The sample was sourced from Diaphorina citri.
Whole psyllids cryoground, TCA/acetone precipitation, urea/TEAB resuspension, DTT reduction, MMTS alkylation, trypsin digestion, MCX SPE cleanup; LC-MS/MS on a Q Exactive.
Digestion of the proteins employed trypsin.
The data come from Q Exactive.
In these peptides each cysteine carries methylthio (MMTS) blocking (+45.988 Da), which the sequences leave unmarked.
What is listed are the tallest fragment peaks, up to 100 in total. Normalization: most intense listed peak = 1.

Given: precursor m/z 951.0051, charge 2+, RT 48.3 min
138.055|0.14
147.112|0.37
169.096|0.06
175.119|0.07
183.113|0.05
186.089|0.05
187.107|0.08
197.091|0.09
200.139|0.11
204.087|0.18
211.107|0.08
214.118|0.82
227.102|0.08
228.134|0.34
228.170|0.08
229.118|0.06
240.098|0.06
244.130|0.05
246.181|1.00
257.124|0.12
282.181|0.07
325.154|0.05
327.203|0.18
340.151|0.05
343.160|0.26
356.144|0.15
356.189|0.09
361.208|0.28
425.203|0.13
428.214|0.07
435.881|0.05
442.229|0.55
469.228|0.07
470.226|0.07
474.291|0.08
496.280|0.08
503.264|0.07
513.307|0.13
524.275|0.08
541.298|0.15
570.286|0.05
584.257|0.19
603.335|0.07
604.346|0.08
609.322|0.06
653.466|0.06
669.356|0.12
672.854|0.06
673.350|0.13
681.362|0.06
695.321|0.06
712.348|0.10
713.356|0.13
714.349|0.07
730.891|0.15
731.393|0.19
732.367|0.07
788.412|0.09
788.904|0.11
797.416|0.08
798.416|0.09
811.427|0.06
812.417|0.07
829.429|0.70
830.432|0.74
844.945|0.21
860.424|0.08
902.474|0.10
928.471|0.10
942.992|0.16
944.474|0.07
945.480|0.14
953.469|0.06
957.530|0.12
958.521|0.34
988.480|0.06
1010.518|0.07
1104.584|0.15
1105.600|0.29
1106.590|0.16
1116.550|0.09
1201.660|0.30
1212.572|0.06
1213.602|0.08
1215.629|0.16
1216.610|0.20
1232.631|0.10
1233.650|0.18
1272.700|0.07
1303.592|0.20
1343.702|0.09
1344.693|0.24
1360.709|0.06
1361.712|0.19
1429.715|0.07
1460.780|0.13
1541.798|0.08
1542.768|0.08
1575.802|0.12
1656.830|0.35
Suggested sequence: VNLDVQQFKPEEIDVK - very high, 99%
Mods: none; Chemical formula: C85H137N21O28; Mass error: +0.8 ppm; Explained intensity: 46%; Protein: Alpha-crystallin A chain-like (LOC103512951, A0A1S3D7B6); Organism: Diaphorina citri; Residues the ladder does not order: V1-N2, P10-E11
Matched peaks: 147.112 y(1); 246.181 y(2); 361.208 y(3); 474.291 y(4); 603.335 y(5); 829.429 y(7); 957.530 y(8); 1104.584 y(9); 1360.709 y(11); 214.118 b(2); 327.203 b(3); 442.229 b(4); 541.298 b(5); 669.356 b(6); 797.416 b(7); 944.474 b(8); 228.170 y(2)-H2O; 811.427 y(7)-H2O; 1215.629 y(10)-NH3; 197.091 b(2)-NH3; 425.203 b(4)-NH3; 524.275 b(5)-NH3; 343.160 int. NLD; 356.144 int. PEE; 469.228 int. PEEI; 503.264 int. VQQF; 584.257 int. PEEID; 830.432 y(7) isotope